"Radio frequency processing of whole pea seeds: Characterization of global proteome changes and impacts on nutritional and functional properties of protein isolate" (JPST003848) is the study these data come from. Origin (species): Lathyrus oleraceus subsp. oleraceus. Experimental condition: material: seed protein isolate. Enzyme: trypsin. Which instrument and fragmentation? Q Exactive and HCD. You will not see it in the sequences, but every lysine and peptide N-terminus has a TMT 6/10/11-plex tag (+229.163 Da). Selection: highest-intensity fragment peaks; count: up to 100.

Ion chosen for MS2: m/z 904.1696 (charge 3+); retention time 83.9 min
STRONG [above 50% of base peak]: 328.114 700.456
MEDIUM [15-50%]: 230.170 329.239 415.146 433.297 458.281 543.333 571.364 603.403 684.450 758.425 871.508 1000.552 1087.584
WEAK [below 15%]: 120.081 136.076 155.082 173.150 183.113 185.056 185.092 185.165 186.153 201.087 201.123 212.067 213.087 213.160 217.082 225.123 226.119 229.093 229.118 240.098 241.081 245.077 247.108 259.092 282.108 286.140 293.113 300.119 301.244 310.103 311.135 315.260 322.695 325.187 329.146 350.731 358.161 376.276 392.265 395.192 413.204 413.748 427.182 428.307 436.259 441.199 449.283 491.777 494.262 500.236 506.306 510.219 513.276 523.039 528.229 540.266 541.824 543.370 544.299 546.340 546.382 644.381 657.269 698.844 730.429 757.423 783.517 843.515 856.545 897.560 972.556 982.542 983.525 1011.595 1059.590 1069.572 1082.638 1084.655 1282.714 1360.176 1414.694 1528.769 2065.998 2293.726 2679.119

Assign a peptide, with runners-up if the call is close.
VVDTNLESPDDLVLDGVPGIGK
ID confidence: 0.99
Alternatives: n/a

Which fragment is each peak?
155.082: int PG | 185.092: int SP | 185.165: int LV-CO | 201.123: int DL-CO | 213.087: int PD | 213.160: int LV | 217.082: int DT | 229.118: int DL | 230.170: cleaved tag | 282.108: int SPD-H2O | 286.140: int LDG | 300.119: int SPD | 301.244: a1 | 325.187: int PGIG | 328.114: int PDD | 329.239: b1 | 350.731: y5++ | 376.276: y1 | 415.146: int SPDD | 428.307: b2 | 433.297: y2 | 441.199: int PDDL | 540.266: int PDDLV | 543.333: b3 | 546.382: y3 | 603.403: y4 | 644.381: b4 | 700.456: y5 | 730.429: a5 | 758.425: b5 | 843.515: a6 | 856.545: y7 | 871.508: b6 | 972.556: a7 | 982.542: b7-H2O | 983.525: b7-NH3 | 1000.552: b7 | 1059.590: a8 | 1069.572: b8-H2O | 1084.655: y9 | 1087.584: b8 | 1414.694: b11

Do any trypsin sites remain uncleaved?
No missed cleavages.

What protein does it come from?
isoamylase (KIW84_051671, A0A9D4WN97, Pisum sativum), residues 748 to 769; the same sequence is also encoded elsewhere (other genes: 2).

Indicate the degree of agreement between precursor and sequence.
From the calculated m/z, 904.1687, an error of +1.0 ppm follows.